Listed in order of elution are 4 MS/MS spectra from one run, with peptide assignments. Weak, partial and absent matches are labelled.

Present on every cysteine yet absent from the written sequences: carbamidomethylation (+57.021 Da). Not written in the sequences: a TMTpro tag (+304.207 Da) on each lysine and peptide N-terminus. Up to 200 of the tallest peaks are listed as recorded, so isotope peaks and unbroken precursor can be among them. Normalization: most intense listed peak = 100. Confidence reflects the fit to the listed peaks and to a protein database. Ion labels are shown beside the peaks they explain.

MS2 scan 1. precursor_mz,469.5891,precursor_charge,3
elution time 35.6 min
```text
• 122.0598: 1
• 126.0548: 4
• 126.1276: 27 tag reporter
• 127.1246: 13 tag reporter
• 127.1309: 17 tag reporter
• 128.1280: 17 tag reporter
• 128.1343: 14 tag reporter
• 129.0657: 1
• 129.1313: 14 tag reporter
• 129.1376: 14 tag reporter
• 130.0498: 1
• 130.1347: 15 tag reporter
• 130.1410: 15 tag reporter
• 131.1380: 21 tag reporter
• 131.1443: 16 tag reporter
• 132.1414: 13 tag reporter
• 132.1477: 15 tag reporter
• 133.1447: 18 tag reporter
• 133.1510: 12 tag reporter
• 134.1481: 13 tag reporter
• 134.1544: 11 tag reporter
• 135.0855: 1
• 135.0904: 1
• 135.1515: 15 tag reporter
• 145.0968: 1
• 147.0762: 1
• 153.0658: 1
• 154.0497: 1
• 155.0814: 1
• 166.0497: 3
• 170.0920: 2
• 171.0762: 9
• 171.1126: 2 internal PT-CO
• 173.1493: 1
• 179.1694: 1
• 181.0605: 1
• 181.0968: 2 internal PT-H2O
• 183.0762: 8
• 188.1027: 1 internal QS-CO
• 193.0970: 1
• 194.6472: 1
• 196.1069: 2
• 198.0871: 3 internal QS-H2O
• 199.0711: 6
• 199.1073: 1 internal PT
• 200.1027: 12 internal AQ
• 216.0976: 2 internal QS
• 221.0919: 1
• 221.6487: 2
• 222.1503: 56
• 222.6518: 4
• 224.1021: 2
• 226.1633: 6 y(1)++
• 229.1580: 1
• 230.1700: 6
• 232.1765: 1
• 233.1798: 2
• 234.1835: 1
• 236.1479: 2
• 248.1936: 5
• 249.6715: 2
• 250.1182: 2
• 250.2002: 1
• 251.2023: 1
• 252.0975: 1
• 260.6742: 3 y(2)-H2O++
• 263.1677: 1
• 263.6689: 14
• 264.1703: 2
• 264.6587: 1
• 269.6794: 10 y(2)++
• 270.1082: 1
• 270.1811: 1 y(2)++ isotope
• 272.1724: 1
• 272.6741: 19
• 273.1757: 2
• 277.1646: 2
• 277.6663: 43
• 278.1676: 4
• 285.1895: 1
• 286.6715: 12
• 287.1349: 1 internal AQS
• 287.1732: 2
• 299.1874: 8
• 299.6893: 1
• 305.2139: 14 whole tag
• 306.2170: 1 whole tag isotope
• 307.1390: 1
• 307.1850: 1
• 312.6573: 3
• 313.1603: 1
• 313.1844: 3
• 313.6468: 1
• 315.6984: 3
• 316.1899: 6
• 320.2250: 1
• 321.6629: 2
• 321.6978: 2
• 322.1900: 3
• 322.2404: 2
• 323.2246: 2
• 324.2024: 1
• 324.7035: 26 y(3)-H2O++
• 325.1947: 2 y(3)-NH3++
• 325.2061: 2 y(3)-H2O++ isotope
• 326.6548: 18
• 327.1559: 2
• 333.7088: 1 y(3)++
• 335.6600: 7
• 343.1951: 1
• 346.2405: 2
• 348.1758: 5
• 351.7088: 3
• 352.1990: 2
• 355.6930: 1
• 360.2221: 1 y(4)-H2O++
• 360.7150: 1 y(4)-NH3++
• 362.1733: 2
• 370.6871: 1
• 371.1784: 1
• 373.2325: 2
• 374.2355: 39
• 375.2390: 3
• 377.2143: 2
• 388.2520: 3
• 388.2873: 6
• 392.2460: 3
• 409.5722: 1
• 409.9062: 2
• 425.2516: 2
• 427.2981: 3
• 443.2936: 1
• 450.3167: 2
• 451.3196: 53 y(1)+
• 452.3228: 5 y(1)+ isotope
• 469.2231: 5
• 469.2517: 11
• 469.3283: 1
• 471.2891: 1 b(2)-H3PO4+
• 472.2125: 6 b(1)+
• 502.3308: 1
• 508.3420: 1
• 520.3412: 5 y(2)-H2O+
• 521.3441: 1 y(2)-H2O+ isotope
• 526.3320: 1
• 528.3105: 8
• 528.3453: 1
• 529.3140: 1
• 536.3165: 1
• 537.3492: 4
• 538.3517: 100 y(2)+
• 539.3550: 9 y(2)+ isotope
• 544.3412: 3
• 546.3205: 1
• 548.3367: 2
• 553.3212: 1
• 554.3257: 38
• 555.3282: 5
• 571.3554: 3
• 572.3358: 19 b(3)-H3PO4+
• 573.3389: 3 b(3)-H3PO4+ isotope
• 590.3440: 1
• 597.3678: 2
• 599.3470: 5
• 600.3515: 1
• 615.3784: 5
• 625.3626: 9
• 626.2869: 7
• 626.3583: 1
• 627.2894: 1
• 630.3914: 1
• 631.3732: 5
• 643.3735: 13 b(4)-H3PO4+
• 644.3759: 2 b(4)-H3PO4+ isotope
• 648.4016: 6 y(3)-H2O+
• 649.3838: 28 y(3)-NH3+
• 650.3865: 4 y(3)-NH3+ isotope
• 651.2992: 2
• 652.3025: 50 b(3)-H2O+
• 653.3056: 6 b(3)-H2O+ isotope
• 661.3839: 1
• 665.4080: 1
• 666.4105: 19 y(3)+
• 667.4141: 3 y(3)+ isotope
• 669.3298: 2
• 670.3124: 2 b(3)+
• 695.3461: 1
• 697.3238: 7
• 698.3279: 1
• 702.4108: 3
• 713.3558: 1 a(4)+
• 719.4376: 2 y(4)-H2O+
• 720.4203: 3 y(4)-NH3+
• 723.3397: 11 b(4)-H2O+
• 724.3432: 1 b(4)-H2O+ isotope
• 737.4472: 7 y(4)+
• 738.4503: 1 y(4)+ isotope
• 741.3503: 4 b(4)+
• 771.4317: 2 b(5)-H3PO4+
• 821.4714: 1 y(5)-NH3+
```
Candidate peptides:
1) S(+79.97)PTAQSK (very strong, 99%)
Chemical formula: C45[13C]14H102N11[15N]4O21P
Precursor error: -0.6 ppm
Order not fixed by the main ion series: P2-T3

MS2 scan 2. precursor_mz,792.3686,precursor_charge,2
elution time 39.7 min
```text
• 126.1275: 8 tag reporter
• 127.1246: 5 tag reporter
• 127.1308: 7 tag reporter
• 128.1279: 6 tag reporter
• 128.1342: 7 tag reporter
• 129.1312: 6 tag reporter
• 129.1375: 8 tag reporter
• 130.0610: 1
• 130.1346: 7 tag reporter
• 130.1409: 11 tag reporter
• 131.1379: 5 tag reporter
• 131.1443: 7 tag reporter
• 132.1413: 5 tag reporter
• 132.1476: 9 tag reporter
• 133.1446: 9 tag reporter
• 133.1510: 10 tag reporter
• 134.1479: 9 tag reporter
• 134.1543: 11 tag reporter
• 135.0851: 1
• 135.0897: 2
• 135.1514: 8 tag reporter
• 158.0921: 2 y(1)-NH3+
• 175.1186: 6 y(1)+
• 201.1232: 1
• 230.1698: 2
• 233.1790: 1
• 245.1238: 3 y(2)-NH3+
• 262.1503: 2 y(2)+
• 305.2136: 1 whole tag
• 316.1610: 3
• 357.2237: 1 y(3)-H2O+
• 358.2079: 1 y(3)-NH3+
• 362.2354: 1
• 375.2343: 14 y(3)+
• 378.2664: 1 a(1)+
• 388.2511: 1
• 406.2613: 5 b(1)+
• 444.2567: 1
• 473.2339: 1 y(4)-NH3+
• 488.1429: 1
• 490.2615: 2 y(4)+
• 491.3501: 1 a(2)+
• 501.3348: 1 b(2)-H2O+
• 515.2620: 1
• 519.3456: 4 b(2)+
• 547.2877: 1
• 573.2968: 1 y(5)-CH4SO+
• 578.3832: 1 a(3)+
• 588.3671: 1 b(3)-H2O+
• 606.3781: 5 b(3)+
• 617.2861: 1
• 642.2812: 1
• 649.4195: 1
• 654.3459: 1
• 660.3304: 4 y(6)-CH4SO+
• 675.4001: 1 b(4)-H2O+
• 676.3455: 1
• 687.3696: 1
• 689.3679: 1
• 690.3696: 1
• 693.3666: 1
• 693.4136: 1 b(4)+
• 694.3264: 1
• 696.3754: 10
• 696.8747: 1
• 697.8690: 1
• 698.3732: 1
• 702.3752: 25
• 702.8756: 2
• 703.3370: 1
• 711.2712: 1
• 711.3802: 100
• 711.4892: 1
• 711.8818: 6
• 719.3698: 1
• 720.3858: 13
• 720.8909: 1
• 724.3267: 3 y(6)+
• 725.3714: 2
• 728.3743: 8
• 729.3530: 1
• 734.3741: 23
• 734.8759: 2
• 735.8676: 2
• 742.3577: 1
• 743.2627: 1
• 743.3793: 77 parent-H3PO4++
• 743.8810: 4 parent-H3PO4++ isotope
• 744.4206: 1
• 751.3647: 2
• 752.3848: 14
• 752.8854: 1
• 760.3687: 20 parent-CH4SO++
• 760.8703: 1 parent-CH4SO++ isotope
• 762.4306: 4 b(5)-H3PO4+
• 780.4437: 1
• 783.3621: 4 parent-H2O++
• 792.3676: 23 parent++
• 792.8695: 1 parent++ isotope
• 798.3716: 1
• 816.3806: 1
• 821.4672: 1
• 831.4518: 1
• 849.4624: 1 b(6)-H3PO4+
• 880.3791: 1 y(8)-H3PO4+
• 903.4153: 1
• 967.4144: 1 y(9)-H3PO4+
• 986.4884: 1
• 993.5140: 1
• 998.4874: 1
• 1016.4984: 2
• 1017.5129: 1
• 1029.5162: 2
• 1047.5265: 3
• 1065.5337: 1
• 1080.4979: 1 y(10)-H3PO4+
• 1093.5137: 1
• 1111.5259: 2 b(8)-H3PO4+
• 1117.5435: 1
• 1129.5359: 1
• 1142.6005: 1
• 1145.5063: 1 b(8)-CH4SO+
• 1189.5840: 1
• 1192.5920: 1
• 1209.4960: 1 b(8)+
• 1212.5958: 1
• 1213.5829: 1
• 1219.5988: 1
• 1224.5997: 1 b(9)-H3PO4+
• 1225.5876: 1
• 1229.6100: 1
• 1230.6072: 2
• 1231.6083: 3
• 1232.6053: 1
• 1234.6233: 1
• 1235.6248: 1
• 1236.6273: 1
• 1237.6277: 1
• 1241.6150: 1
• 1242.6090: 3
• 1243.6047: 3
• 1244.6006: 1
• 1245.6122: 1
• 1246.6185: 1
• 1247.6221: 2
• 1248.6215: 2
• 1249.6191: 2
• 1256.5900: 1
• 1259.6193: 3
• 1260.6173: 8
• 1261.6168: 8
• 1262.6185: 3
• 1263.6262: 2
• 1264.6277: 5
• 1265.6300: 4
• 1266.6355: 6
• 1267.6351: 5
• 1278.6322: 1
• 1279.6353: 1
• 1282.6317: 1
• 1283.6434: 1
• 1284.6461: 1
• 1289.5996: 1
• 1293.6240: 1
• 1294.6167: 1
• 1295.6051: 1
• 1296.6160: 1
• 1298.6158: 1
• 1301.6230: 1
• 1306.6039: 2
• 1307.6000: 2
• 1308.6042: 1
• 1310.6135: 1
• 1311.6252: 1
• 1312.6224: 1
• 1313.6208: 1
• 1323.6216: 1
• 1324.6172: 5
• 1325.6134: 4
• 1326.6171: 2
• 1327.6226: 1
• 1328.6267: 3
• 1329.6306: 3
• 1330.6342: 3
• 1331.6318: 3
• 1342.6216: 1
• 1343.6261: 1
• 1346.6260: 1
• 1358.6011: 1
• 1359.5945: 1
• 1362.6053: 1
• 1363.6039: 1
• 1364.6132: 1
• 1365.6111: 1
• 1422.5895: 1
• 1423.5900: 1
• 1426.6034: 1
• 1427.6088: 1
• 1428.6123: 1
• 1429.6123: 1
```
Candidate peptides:
1) TLSSS(+79.97)SM(+15.99)DLSR (weak, 55%)
2) TLSS(+79.97)SSM(+15.99)DLSR (weak, 40%)
These differ only in where the modification sits.

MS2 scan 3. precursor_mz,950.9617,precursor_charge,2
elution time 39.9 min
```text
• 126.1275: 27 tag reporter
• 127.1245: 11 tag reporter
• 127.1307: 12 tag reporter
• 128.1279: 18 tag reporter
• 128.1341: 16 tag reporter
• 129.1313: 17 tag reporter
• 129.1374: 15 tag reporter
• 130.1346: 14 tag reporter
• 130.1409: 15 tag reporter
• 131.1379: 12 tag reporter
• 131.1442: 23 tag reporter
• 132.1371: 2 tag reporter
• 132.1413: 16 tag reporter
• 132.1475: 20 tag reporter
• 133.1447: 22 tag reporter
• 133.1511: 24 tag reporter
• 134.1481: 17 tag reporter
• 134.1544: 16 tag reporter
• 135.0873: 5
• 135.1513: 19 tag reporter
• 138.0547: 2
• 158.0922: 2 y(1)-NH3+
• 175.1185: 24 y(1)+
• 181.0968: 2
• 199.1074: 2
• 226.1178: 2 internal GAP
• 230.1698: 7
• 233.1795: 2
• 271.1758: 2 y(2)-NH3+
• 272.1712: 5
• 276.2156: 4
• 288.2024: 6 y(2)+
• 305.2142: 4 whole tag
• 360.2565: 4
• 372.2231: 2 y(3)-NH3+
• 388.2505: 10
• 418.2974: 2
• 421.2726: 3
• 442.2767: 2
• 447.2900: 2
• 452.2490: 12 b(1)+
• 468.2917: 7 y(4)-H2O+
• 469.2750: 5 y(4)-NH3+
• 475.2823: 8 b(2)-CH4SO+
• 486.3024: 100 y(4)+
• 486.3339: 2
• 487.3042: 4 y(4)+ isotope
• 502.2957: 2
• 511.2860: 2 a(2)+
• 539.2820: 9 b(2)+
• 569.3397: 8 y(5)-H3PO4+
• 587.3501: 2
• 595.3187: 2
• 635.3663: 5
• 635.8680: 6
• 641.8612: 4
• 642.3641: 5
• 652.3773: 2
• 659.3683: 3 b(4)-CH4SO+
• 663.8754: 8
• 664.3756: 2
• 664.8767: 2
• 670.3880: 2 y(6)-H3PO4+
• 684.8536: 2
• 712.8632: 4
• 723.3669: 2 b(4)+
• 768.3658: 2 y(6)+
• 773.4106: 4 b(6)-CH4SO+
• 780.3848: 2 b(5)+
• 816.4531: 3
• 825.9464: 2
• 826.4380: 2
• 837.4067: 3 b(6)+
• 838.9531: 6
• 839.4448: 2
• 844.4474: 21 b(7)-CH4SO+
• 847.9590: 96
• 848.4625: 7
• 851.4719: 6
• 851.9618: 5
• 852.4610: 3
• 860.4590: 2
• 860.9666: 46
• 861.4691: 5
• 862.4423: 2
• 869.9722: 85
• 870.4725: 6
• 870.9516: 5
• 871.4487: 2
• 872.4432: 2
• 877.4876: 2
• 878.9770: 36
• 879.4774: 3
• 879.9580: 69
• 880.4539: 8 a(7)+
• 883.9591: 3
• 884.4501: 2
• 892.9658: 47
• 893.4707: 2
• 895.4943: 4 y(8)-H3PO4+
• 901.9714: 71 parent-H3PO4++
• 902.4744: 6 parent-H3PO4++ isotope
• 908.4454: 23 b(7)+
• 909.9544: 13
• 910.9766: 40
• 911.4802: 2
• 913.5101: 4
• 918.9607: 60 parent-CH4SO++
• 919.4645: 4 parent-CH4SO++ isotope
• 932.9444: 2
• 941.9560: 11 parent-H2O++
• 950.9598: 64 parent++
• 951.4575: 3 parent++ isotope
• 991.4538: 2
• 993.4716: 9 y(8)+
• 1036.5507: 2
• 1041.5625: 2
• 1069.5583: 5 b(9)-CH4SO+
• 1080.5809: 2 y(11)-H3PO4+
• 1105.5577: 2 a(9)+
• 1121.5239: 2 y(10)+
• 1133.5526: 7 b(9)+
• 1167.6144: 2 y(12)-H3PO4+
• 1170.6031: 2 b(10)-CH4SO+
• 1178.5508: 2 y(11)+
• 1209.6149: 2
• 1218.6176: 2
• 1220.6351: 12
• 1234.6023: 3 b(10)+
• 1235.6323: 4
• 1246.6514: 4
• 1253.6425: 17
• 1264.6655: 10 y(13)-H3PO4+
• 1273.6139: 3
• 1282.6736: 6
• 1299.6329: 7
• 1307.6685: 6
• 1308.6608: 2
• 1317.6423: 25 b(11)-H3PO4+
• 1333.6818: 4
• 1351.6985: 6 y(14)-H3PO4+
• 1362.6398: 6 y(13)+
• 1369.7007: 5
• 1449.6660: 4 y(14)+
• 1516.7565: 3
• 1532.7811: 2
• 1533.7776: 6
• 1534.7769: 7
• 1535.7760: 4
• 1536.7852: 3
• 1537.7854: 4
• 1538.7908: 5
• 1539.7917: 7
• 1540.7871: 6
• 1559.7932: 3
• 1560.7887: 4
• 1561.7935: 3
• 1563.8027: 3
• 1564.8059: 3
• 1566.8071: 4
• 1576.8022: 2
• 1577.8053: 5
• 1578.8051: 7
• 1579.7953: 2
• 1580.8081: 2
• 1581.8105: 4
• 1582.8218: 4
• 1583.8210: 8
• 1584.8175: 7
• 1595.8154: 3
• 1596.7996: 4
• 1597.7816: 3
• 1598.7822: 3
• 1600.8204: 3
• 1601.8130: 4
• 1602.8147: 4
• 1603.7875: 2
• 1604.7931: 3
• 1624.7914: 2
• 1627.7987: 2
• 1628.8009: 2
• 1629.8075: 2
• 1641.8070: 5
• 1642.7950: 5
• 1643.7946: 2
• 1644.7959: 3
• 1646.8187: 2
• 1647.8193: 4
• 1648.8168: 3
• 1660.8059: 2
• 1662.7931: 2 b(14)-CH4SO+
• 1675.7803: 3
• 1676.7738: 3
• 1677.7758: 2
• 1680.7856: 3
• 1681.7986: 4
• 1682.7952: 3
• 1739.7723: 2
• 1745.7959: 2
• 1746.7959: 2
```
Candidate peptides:
1) M(+15.99)SPSGGAPQTT(+79.97)PTLR (very strong, 99%)
Chemical formula: C70[13C]7H131N20[15N]2O29PS
Precursor error: +0.1 ppm
Order not fixed by the main ion series: P3-S4, P8-Q9, P12-T13

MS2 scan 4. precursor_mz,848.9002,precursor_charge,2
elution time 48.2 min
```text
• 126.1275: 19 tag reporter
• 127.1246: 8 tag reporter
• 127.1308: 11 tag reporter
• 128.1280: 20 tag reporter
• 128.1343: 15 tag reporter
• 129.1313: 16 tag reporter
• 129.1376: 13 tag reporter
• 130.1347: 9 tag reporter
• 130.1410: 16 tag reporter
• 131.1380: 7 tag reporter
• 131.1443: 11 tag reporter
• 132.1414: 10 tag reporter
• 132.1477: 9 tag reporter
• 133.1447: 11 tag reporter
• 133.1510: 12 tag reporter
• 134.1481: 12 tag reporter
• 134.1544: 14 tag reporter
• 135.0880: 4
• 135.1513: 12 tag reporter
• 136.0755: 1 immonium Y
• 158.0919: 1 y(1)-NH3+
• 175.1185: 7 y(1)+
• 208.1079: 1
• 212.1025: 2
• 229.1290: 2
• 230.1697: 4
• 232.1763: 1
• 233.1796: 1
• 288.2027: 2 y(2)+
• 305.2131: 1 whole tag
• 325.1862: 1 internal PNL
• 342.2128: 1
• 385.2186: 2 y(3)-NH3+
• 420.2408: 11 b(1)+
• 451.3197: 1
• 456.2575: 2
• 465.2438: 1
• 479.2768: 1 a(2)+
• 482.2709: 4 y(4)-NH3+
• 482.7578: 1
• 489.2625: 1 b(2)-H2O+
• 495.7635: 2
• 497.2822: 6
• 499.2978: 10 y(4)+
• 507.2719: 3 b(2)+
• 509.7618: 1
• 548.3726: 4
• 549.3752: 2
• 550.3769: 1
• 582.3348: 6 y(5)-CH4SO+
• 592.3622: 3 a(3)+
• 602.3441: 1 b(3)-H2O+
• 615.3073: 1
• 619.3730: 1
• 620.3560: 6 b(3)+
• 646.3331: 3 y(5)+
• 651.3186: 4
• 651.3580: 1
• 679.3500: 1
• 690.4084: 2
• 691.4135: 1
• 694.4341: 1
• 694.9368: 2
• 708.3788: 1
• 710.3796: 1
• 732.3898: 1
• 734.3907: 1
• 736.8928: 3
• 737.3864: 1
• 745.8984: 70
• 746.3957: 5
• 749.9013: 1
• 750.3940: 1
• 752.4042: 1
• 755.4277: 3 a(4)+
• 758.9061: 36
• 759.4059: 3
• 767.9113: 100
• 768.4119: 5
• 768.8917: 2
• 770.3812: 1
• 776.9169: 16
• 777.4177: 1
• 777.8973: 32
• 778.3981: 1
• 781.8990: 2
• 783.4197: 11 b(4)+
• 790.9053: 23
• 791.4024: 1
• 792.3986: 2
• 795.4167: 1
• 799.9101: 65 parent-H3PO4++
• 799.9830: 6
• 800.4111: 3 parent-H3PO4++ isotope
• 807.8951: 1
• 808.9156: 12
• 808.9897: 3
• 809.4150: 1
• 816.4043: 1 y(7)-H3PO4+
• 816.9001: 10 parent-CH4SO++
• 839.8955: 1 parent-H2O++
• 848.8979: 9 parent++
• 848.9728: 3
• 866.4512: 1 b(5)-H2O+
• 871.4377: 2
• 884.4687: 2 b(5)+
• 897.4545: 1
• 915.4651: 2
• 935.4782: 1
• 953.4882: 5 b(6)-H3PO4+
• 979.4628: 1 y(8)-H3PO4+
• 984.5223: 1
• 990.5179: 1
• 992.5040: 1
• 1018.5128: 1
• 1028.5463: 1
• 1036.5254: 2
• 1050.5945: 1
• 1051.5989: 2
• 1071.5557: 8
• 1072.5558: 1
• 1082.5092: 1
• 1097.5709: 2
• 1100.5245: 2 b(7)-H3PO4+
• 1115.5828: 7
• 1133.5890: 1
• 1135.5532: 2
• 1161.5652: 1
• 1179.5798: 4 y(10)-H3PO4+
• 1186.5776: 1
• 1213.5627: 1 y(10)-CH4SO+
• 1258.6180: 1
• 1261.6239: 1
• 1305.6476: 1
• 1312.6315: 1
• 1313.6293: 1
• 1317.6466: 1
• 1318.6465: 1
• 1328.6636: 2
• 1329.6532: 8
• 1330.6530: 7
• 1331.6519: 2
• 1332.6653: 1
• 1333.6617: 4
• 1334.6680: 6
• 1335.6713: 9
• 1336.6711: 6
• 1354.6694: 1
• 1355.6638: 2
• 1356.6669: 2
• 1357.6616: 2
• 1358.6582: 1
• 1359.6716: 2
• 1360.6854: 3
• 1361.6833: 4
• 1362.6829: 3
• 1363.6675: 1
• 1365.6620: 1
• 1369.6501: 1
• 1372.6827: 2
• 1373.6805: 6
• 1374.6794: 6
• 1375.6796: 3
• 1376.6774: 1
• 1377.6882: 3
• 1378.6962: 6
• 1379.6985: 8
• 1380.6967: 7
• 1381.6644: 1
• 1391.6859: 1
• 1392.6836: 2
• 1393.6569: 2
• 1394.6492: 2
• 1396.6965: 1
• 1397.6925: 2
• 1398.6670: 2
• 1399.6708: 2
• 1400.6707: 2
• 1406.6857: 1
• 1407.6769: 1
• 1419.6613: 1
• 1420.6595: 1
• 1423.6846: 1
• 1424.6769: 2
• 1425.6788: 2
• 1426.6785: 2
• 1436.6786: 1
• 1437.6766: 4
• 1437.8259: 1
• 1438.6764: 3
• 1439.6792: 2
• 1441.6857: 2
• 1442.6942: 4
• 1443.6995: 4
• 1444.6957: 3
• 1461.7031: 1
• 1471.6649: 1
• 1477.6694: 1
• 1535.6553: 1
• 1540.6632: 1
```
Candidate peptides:
1) DSLYTS(+79.97)M(+15.99)PNLR (strong, 95%)
Chemical formula: C63[13C]7H115N16[15N]2O26PS
Precursor error: -0.3 ppm
Order not fixed by the main ion series: P8-N9

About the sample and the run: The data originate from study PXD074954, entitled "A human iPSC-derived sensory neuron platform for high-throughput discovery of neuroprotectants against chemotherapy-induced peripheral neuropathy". The analysed material came from Homo sapiens. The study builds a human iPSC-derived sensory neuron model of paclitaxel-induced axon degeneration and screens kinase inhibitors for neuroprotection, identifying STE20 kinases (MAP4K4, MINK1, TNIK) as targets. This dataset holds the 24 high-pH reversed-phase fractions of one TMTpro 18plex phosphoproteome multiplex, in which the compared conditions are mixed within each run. The sample: run type: fraction series; extract: Fe-NTA phosphopeptide enrichment; fraction: 6. The sample was digested using trypsin. Setup: Orbitrap Ascend, HCD.